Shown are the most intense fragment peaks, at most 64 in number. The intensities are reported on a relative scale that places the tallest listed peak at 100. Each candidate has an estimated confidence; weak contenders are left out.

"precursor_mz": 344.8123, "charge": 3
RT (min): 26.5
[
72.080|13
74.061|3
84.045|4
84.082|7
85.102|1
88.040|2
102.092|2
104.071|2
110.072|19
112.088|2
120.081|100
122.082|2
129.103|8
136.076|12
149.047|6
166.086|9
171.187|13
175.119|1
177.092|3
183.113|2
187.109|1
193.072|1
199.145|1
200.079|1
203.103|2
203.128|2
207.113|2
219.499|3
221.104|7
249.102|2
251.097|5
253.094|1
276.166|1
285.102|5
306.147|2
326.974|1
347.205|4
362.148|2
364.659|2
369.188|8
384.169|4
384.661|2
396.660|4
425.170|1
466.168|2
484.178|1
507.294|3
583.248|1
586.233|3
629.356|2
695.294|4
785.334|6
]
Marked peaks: 72.080 = immonium V | 88.040 = immonium D | 110.072 = immonium H | 120.081 = immonium F | 166.086 = y1 | 187.109 = int VS | 221.104 = b2-CH4SO | 253.094 = int DH | 285.102 = b2 | 362.148 = b6^2+ | 384.169 = b3 | 396.660 = b7-H2O^2+ | 425.170 = b8-H2O^2+ | 586.233 = b5
Peptide candidates:
* M(ox)HVSDHSGF (very likely)
Mods: oxidation on M1
Molecular formula: C43H61N13O15S
Calculated mass: 1031.4131 Da
Error: +1.9 ppm
Share of listed intensity explained: 58%
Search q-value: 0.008
Source protein: Protein prenyltransferase alpha subunit repeat-containing protein 1 (PTAR1, Q7Z6K3)
Protein positions: 229-237
Protein's organism: Homo sapiens

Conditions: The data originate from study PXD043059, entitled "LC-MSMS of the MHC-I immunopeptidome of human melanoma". Sample source (organism): Homo sapiens. A protease was not used on the sample before the peptides were measured. The peptides were measured on orbitrap.